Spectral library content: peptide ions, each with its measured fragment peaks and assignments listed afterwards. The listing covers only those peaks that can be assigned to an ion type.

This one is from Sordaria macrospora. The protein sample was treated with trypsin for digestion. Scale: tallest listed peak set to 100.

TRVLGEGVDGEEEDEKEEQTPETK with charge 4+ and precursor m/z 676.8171
BEGIN PEAKS
187.07   8 <int GE>
227.10   1 <int PE>
230.15   2 <y2-H2O>
241.08   3 <int EE-H2O>
241.13   2 <b2-NH3>
248.16   14 <y2>
258.16   2 <b2>
259.09   1 <int EE>
272.12   3 <int GVD>
302.10   1 <int DGE>
328.15   2 <int TPE>
357.22   1 <b3>
359.19   1 <y3-H2O>
431.14   2 <int DGEE>
456.25   1 <y4-H2O>
470.31   11 <b4>
474.26   34 <y4>
527.33   6 <b5>
575.30   9 <y5>
609.79   1 <y10++>
628.37   2 <a6>
656.37   25 <b6>
667.31   3 <y11++>
695.38   2 <b7-H2O>
703.36   3 <y6>
713.39   100 <b7>
784.47   9 <a8>
812.46   22 <b8>
832.40   8 <y7>
927.48   7 <b9>
937.88   3 <y16-H2O++>
938.39   9 <y16-NH3++>
943.44   3 <y8-H2O>
946.90   19 <y16++>
961.44   10 <y8>
1089.54   4 <y9>
1218.57   3 <y10>
1462.65   11 <y12>
1573.68   6 <y13-H2O>
1591.70   19 <y13>
1777.75   28 <y15>
END PEAKS
Probability: 0.99